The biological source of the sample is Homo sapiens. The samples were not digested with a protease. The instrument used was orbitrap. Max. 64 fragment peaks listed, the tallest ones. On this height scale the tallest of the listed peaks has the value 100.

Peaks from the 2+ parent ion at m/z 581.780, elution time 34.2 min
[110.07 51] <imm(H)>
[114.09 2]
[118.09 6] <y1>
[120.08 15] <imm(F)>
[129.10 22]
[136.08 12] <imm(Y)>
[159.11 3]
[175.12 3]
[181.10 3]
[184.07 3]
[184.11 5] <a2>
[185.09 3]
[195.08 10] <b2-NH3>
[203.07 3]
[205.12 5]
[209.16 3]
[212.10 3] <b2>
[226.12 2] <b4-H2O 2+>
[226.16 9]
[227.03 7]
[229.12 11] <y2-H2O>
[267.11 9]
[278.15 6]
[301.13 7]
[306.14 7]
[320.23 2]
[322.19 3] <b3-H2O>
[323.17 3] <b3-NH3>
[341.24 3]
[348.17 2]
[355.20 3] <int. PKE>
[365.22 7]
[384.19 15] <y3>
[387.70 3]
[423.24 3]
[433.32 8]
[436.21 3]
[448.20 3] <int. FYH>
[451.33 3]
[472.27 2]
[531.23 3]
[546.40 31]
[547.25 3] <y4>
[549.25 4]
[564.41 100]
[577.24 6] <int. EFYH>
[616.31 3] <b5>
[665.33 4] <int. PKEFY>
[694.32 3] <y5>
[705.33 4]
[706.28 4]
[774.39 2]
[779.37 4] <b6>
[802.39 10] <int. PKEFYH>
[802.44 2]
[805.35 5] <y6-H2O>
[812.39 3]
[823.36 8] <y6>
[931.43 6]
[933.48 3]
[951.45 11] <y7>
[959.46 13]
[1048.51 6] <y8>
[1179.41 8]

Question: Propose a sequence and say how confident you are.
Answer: NPKEFYHEV - 99%